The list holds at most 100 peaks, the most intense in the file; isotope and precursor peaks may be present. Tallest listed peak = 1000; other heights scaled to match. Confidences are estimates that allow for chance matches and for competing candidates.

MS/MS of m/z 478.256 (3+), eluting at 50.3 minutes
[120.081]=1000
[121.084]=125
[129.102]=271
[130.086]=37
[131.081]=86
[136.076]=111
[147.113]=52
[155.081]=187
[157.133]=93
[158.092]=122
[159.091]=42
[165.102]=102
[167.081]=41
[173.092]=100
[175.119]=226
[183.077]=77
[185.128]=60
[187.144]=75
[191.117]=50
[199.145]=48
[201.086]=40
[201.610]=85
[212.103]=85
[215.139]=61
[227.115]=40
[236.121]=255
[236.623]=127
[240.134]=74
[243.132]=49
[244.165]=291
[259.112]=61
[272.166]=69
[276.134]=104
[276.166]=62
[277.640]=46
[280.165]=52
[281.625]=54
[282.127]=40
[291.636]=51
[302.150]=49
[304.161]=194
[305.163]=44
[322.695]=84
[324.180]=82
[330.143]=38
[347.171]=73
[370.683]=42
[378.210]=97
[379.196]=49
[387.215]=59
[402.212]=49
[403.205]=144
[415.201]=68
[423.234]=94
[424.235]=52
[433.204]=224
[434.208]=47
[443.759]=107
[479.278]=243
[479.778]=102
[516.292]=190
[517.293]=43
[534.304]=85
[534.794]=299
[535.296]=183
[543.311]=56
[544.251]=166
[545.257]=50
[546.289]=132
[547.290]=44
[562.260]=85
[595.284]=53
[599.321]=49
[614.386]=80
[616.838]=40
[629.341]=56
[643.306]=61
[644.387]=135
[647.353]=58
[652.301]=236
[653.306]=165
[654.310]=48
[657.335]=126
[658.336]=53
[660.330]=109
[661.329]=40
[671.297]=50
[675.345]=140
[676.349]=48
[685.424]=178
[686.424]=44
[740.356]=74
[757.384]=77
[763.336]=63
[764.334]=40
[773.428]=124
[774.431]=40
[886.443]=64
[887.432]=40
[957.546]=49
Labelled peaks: 175.119: y1 +R | 403.205: y3 +NN | 516.292: y4 +L | 644.387: y5 +K | 322.695: y5^2+ | 773.428: y6 +E | 387.215: y6^2+ | 443.759: y7^2+ +L | 957.546: y8 +A | 543.311: y9^2+ +Q | 616.838: y10^2+ +F | 201.086: b2 +EA | 660.330: b6 | 158.092: y1-NH3 | 378.210: y6-H2O^2+ | 534.304: y9-H2O^2+ | 534.794: y9-NH3^2+ | 183.077: b2-H2O | 330.143: b3-H2O | 643.306: b6-NH3 | 173.092: a2 | 347.171: int AFQ | 120.081: imm(F) | 121.084: imm(F) isotope | 517.293: y4 isotope | 535.296: y9-NH3^2+ isotope | 661.329: b6 isotope | 774.431: y6 isotope
Best hit: EAFQALEKLNNR
Confidence: firm, 99%
Theoretical neutral mass: 1431.7470 Da
Intensity explained: 37%
Bond coverage: 9 of 11
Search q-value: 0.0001
Observed mass: 1431.746 Da
Stretches of unproven order: E1-A2

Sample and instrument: Sample: Homo sapiens. Recorded for this sample: strain: LN308 glioblastoma cell line; material: conditioned medium (secretome); medium: serum-free DMEM; extract: ethanol-precipitated proteins, tryptic digest. The peptides come from proteins digested with trypsin. Mass spectrometer: Q Exactive. Fragmentation method: HCD.